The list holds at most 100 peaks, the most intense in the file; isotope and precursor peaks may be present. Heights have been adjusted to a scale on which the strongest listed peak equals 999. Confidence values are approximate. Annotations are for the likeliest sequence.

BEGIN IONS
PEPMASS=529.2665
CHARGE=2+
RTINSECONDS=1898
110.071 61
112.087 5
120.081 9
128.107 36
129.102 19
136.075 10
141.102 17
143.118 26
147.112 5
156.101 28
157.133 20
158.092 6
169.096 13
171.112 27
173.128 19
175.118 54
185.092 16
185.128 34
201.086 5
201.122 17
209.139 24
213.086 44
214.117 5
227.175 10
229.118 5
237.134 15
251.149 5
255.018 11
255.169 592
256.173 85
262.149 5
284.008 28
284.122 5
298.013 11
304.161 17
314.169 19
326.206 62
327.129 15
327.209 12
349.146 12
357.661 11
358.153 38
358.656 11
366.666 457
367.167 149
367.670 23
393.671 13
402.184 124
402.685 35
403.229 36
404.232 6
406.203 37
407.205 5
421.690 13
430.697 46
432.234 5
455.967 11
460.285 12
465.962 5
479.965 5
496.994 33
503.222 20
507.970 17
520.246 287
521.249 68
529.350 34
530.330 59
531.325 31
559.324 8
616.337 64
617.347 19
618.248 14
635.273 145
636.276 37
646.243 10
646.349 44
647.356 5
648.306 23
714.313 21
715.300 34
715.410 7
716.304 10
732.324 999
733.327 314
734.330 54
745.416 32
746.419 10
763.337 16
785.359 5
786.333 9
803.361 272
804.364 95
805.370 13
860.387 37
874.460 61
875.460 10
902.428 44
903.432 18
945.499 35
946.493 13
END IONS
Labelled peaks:
* 112.087 = imm R-NH3
* 128.107 = a1
* 141.102 = int. AP-CO
* 143.118 = int. VA-CO
* 156.101 = b1
* 158.092 = y1-NH3
* 169.096 = int. AP
* 171.112 = int. VA
* 175.118 = y1
* 185.092 = int. PD-CO
* 213.086 = int. PD
* 227.175 = a2
* 255.169 = b2
* 256.173 = b2+i
* 262.149 = y2
* 284.122 = int. APD
* 326.206 = b3
* 327.129 = int. PDN
* 327.209 = b3+i
* 357.661 = y7-H2O(2+)
* 358.153 = y7-NH3(2+)
* 358.656 = y7-NH3(2+)+i
* 366.666 = y7(2+)
* 367.167 = y7(2+)+i
* 367.670 = y7(2+)+2i
* 393.671 = y8-NH3(2+)
* 402.184 = y8(2+)
* 402.685 = y8(2+)+i
* 406.203 = y4
* 407.205 = y4+i
* 503.222 = y5-NH3
* 520.246 = y5
* 521.249 = y5+i
* 618.248 = y6-NH3
* 635.273 = y6
* 636.276 = y6+i
* 714.313 = y7-H2O
* 715.300 = y7-NH3
* 716.304 = y7-NH3+i
* 732.324 = y7
* 733.327 = y7+i
* 734.330 = y7+2i
* 786.333 = y8-NH3
* 803.361 = y8
* 804.364 = y8+i
* 805.370 = y8+2i
* 902.428 = y9
* 903.432 = y9+i
Call: [Acetyl]-LVAPDNGSSR (firm)
Formula: C43H72N14O17; Precursor mass error: -1.5 ppm; Protein: RELT-like protein 1 (RELL1, Q8IUW5)

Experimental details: The sample was obtained from Homo sapiens. The fragments were produced by HCD.